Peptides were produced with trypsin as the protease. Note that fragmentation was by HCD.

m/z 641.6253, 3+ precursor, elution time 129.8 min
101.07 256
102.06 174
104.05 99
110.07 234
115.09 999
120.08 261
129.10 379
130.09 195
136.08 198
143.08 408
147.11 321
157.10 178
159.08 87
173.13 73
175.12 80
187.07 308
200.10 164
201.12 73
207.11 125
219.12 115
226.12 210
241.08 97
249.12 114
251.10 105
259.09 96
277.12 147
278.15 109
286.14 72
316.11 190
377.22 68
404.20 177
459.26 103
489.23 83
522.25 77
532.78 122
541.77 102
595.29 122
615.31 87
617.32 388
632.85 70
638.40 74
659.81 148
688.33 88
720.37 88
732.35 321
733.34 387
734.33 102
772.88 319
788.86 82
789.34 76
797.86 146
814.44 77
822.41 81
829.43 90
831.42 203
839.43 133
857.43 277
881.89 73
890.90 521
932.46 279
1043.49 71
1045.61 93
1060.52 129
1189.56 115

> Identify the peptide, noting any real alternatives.
(+43.01)-VGEEFEEQTVDGRPC(+57.02)K
Assignment confidence: 99%

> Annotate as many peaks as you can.
a1 115.09
y15 2+ 890.90
b1 143.08
y5 617.32
y12 2+ 733.34
y1-H2O 129.10
y6 732.35
y1 147.11
internal-GE 187.07
y8 932.46
imm. F 120.08
imm. Q 101.07
y7 831.42
y1-NH3 130.09
internal-GEE 316.11
y3 404.20
imm. E 102.06
b2 200.10
y11 2+ 659.81
internal-EF 277.12
y13 2+ 797.86
y9 1060.52
y10 2+ 595.29
y10 1189.56
internal-EF-CO 249.12
internal-GE-CO 159.08
y13-H2O 2+ 788.86
y9-NH3 2+ 522.25
y13-NH3 2+ 789.34
y15-H2O 2+ 881.89
internal-TV 201.12
internal-TV-CO 173.13
y9-NH3 1043.49

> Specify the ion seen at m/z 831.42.
The m/z 831.42 peak is y7, meaning the last 7 residues (VDGRPCK), charge 1+.

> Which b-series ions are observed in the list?
b1 and b2.